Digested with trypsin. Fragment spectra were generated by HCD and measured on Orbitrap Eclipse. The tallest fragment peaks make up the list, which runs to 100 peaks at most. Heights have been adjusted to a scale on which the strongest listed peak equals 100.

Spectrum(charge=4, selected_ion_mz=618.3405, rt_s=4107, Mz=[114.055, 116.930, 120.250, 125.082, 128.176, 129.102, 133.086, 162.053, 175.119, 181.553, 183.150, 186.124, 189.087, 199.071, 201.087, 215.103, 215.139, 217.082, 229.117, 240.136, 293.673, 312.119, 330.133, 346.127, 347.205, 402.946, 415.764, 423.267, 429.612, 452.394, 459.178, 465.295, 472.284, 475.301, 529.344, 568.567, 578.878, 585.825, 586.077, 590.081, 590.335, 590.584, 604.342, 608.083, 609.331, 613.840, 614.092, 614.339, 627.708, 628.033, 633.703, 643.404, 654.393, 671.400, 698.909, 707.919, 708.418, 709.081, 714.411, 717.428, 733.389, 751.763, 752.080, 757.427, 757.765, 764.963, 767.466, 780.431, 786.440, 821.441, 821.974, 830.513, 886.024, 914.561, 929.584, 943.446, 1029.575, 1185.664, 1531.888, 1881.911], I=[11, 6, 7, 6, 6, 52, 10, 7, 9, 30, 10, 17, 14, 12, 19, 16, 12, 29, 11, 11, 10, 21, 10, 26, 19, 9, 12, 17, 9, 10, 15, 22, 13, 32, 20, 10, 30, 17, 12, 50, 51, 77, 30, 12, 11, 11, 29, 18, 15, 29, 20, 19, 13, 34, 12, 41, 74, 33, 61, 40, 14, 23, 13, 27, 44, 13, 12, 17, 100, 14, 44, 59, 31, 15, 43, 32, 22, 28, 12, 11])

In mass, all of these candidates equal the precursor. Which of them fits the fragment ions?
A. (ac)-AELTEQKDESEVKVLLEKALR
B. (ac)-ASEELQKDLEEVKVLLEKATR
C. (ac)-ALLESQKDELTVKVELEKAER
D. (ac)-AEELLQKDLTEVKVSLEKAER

B, sequence (ac)-ASEELQKDLEEVKVLLEKATR. Ion types: b and y; matched: 3 for A, 26 for B, 5 for C and 3 for D.

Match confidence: very strong, 99%
Ion assignments: 175.119 = y1; 347.205 = y3; 475.301 = y4; 604.342 = y5; 717.428 = y6; 830.513 = y7; 415.764 = y7^2; 929.584 = y8; 465.295 = y8^2; 529.344 = y9^2; 578.878 = y10^2; 643.404 = y11^2; 707.919 = y12^2; 472.284 = y12^3; 821.974 = y14^2; 886.024 = y15^2; 633.703 = y16^3; 671.400 = y17^3; 714.411 = y18^3; 757.427 = y19^3; 786.440 = y20^3; 590.081 = y20^4; 114.055 = b1; 201.087 = b2; 330.133 = b3; 459.178 = b4; 943.446 = b8; 293.673 = y5-18^2; 698.909 = y12-18^2; 312.119 = b3-18; 613.840 = parent-18^4; 614.092 = parent-17^4; 189.087 = SE-28 internal; 199.071 = SE-18 internal; 217.082 = SE internal; 229.117 = DL internal; 346.127 = SEE internal; 590.335 = y20^4 iso1; 590.584 = y20^4 iso2; 614.339 = parent-17^4 iso1; 757.765 = y19^3 iso1